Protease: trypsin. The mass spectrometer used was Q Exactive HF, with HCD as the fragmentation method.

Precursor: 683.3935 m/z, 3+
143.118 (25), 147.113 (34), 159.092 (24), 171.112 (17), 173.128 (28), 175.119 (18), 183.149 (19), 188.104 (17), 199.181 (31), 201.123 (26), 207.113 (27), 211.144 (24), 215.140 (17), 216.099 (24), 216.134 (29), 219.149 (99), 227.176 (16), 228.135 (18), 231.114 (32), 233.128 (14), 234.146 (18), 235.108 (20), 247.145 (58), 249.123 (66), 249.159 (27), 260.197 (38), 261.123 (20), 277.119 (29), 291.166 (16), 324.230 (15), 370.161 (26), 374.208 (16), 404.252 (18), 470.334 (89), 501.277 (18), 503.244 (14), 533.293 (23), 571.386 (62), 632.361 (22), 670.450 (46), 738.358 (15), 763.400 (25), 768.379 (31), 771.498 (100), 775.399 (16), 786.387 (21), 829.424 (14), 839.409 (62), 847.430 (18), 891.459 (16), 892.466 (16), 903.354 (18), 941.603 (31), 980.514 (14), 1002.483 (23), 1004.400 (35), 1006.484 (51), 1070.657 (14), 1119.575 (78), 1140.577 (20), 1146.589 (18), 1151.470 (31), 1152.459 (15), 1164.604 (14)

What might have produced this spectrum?
1) EFLSKPYLEGLTVTPIIK - firm

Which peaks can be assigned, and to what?
y(7) 771.498, y(4) 470.334, a(2) 249.123, y(5) 571.386, y(6) 670.450, y(2) 260.197, y(1) 147.113, y(9) 941.603, b(2) 277.119, b(7)-H2O 847.430, b(10)-H2O 1146.589, int. PYL 374.208, int. PII 324.230, b(10) 1164.604

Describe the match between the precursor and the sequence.
Theoretical m/z 683.3941; mass error -0.9 ppm.

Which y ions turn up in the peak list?
y1, y2, y4, y5, y6, y7 and y9.

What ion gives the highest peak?
At m/z 771.498: y(7), corresponding to the last 7 residues (TVTPIIK), charge 1+.